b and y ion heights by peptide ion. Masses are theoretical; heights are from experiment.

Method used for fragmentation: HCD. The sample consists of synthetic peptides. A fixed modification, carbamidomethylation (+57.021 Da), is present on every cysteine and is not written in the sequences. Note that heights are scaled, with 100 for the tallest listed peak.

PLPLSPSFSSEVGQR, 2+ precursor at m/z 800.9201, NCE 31
175.1190   38 y1+
211.1441   92 b2+
303.1775   4 y2+
308.1969   15 b3+
360.1990   7 y3+
421.2809   7 b4+
459.2674   13 y4+
508.3130   6 b5+
547.2673   16 y10++
588.3100   3 y5+
590.7833   17 y11++
675.3420   11 y6+
692.3978   1 b7+
695.8517   32 y13++
752.3937   8 y14++
762.3741   18 y7+
909.4424   10 y8+
996.4745   12 y9+
1093.5272   100 y10+
1142.5729   2 b11+
1180.5593   67 y11+
1293.6433   8 y12+
1298.6627   1 b13+
1390.6962   38 y13+
1503.7802   1 y14+

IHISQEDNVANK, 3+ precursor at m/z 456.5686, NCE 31
147.1128   26 y1+
216.1343   7 y4++
251.1503   64 b2+
261.1557   37 y2+
273.1557   3 y5++
290.1661   6 b5++
330.6692   1 y6++
332.1928   100 y3+
354.6874   3 b6++
364.2343   52 b3+
431.2613   29 y4+
451.2664   17 b4+
469.2223   1 b8++
518.7565   3 b9++
545.3042   31 y5+
579.3250   20 b5+
611.2966   3 b11++
660.3311   24 y6+
708.3675   14 b6+
789.3737   8 y7+
823.3945   11 b7+
937.4374   11 b8+
1004.4644   1 y9+
1036.5059   1 b9+
1117.5483   1 y10+

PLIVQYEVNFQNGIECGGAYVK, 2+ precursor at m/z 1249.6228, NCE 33
147.1128   10 y1+
211.1441   100 b2+
246.1812   5 y2+
324.2282   75 b3+
409.2445   7 y3+
423.2966   29 b4+
551.3552   17 b5+
594.3246   7 y6+
714.4185   8 b6+
754.3552   23 y7+
843.4611   11 b7+
883.3978   24 y8+
942.5295   8 b8+
1053.5034   20 y10+
1167.5463   17 y11+
1203.6409   6 b10+
1295.6049   10 y12+
1442.6732   17 y13+
1556.7162   26 y14+
1947.8905   8 y17+